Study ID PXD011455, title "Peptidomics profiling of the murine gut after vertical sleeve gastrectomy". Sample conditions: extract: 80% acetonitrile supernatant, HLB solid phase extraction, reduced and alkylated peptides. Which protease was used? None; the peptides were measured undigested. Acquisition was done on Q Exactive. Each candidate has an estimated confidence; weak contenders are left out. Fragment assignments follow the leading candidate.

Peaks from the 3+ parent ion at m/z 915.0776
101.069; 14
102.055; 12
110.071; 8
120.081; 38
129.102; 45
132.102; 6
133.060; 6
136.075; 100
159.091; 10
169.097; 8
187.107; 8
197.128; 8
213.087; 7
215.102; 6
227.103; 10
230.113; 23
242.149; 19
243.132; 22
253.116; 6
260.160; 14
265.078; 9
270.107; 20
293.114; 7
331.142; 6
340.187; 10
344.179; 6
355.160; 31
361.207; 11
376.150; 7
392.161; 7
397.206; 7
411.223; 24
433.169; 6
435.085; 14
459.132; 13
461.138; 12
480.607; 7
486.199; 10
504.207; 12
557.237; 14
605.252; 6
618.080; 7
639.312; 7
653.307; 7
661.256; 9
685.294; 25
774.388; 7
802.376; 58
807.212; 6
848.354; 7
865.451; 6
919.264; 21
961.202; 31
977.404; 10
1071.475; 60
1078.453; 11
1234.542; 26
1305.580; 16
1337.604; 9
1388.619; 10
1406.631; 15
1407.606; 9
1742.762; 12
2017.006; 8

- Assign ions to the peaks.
  y1 132.102 | y2 260.160 | y3 361.207 | y5 653.307 | y11 1337.604 | b2 169.097 | b4 411.223 | b6 639.312 | b7 802.376 | b10 1071.475 | b11 1234.542 | b12 1305.580 | b13 1406.631 | y2-H2O 242.149 | y2-NH3 243.132 | y3-NH3 344.179 | b13-H2O 1388.619 | b16-H2O 1742.762 | a7 774.388 | int. EP 227.103 | int. TQ 230.113 | int. PGD 270.107 | int. YE 293.114 | int. QMA 331.142 | int. PLE 340.187 | int. PEQ 355.160 | int. PMY 392.161 | int. YPGD 433.169 | int. PEQM 486.199 | int. PGDYA 504.207 | int. PEQMA 557.237 | int. PGDYAT 605.252 | int. PEQMAQ 685.294 | Q immonium 101.069 | E immonium 102.055 | Y immonium 136.075

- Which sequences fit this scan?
  APLEPMYPGDYATPEQMAQYETQL - almost certain, 99%

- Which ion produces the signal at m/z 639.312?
  Peak m/z 639.312 -> b6: the first 6 residues (APLEPM), charge 1+.